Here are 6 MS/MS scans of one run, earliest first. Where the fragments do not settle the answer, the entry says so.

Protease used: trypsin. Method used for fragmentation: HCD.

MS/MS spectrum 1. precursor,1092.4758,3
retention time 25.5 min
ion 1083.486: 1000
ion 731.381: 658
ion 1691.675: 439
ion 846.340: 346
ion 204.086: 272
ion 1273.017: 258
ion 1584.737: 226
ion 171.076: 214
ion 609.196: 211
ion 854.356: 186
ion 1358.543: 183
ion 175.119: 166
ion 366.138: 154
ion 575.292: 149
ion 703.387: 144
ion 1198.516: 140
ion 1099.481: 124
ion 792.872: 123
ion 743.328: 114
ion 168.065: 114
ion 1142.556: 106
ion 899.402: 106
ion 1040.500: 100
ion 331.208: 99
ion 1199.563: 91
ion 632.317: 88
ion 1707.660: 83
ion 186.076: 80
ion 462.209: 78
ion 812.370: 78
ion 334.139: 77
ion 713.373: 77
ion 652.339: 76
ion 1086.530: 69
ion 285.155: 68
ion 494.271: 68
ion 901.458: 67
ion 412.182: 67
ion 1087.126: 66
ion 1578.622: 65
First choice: GPP[Oxidation]GHLGVP[Oxidation]GP[Oxidation]QGP[Oxidation]SGQP[Oxidation]GYC[Carbamidomethyl]DPSSC[Carbamidomethyl]SAYGVR (35%) or GP[Oxidation]PGHLGVP[Oxidation]GP[Oxidation]QGP[Oxidation]SGQP[Oxidation]GYC[Carbamidomethyl]DPSSC[Carbamidomethyl]SAYGVR (30%)
Neutral mass: 3274.406 Da
Ion assignments for the leading candidate: int P[Oxidation]G (171.08) | y1 (175.12) | y3 (331.21) | int P[Oxidation]GY (334.14) | int P[Oxidation]GP[Oxidation]Q (412.18) | b5 (462.21) | y4 (494.27) | b6 (575.29) | int P[Oxidation]GYC[Carbamidomethyl]D (609.20) | b7 (632.32) | y6 (652.34) | a8 (703.39) | b8-H2O (713.37) | b8 (731.38) | b17++ (792.87) | y7 (812.37) | y15++ (846.34) | y8 (899.40) | b10 (901.46) | y10 (1083.49) | b12 (1142.56) | y11 (1198.52) | y24++ (1273.02) | y12 (1358.54) | y14 (1578.62) | b17 (1584.74) | y15 (1691.68)

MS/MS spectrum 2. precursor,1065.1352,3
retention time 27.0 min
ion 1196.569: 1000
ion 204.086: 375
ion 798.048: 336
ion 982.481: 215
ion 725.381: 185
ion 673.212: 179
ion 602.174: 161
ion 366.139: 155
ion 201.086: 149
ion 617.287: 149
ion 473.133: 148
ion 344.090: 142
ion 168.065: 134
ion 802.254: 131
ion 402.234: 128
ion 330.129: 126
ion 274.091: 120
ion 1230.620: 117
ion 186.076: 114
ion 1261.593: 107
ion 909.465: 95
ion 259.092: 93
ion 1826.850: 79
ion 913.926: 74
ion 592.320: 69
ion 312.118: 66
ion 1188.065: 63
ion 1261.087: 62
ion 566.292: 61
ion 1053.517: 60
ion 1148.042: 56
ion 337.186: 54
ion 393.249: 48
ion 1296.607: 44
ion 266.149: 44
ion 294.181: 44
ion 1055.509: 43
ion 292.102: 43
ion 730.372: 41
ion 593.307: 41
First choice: C[Pyro-carbamidomethyl]EAEEAEPPAATQPQTSETQTSHLPESER (40%)
Neutral mass: 3192.384 Da
Ion assignments: int EA (201.09) | int EE (259.09) | int PPA (266.15) | int EAE-H2O (312.12) | int EAE (330.13) | int PPAA (337.19) | b3 (344.09) | b4 (473.13) | int PPAATQ (566.29) | b5 (602.17) | y5 (617.29) | b6 (673.21) | y6 (730.37) | b7 (802.25) | y16++ (913.93) | y9 (1055.51) | y21++ (1148.04) | y22-NH3++ (1188.07) | y22++ (1196.57) | y23++ (1261.09) | y23++ 13C (1261.59) | y24++ (1296.61) | y16 (1826.85)

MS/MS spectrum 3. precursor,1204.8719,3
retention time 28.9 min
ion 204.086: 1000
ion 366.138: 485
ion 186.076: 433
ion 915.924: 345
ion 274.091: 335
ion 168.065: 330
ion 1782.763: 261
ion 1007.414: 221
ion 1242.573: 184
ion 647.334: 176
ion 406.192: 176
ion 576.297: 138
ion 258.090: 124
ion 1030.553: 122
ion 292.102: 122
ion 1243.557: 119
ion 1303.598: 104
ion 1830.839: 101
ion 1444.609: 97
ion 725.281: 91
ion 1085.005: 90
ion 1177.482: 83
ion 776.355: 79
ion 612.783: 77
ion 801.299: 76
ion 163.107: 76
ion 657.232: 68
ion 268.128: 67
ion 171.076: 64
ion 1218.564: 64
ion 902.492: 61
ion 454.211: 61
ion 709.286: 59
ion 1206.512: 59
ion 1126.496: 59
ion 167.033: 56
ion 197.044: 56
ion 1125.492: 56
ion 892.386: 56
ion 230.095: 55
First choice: not identified
Neutral mass: 3611.594 Da

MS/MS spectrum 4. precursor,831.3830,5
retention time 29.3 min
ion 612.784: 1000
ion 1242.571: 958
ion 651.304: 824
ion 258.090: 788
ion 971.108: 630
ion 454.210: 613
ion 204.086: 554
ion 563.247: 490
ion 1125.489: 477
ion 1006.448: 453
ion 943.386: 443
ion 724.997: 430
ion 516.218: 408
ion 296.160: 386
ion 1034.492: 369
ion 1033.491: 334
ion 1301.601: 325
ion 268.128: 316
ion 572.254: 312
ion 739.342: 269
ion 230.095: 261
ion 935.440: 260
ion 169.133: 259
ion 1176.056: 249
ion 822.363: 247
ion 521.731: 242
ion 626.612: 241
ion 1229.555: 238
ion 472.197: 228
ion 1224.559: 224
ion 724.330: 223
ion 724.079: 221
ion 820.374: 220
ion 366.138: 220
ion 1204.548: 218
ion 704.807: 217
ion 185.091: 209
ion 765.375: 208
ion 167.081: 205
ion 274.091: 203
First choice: HYTNPSQDVTVPC[Carbamidomethyl]PVPSTPPTPSPSTPPTPSP[Oxidation]SC[Carbamidomethyl]C[Carbamidomethyl]HPR (5%) or HYTNPSQDVTVPC[Carbamidomethyl]PVPSTPPTPSPSTPPTPSPSC[Carbamidomethyl]C[Carbamidomethyl]HP[Oxidation]R (5%) or HYTNPSQDVTVPC[Carbamidomethyl]PVPSTPPTPSPSTPPTP[Oxidation]SPSC[Carbamidomethyl]C[Carbamidomethyl]HPR (5%) or HYTNPSQDVTVPC[Carbamidomethyl]PVPSTPPTPSPSTP[Oxidation]PTPSPSC[Carbamidomethyl]C[Carbamidomethyl]HPR (5%)
Neutral mass: 4151.879 Da
Ion assignments for the leading candidate: int PS-H2O (167.08) | int PS (185.09) | int PC[Carbamidomethyl]-CO (230.10) | int PC[Carbamidomethyl] (258.09) | int TPP (296.16) | int VPC[Carbamidomethyl]P (454.21) | b8++ (472.20) | b4 (516.22) | b9++ (521.73) | b10-H2O++ (563.25) | b10++ (572.25) | b11-H2O++ (612.78) | y17+++ (626.61) | y12++ (704.81) | y20+++ (725.00) | b8 (943.39) | y27+++ (971.11) | b10-H2O (1125.49) | b11-H2O (1224.56) | y23++ (1229.56) | b11 (1242.57)

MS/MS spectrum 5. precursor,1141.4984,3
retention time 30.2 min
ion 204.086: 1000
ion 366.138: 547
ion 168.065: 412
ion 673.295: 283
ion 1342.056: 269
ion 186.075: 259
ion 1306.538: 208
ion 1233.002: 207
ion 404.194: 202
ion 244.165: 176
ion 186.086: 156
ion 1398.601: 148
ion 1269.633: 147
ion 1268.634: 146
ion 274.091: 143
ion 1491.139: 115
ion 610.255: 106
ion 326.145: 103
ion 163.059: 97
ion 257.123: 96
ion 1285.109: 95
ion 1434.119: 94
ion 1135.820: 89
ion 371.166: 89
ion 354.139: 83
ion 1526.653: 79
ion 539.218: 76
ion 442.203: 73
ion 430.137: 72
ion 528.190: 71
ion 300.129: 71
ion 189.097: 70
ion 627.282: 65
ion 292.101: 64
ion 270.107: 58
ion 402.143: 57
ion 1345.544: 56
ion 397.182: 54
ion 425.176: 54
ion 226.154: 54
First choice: GGGQAANALAFGNSW[Dioxidation]QEETRPGC[Carbamidomethyl]GATEPGDC[Carbamidomethyl]PK (35%)
Neutral mass: 3421.473 Da
Ion assignments: int GQ (186.09) | y2-H2O (226.15) | y2 (244.17) | int GQA (257.12) | int PGD (270.11) | b4 (300.13) | b5-NH3 (354.14) | b5 (371.17) | y3 (404.19) | b6-NH3 (425.18) | int PGDC[Carbamidomethyl] (430.14) | b6 (442.20) | b7-NH3 (539.22) | b8-NH3 (610.26) | b8 (627.28) | y6 (673.30) | prec-NH3+++ (1135.82) | y22++ (1233.00) | y23++ (1306.54) | y24++ (1342.06) | y13 (1345.54) | y25++ (1398.60) | y26++ (1434.12) | y27++ (1491.14) | y28++ (1526.65)

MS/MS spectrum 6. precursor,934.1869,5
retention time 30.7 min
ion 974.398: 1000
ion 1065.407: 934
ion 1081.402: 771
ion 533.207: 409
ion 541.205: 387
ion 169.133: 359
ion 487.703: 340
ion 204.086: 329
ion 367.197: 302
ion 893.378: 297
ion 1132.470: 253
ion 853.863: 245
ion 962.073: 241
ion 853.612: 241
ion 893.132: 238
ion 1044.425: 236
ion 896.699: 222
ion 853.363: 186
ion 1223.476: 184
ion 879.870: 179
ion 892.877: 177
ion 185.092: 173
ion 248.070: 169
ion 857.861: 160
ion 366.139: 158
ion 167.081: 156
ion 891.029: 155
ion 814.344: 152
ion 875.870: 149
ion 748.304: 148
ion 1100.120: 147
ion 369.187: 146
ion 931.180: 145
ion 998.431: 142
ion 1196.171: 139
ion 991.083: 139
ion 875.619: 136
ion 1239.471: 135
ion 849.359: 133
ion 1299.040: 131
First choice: unassigned
Neutral mass: 4665.898 Da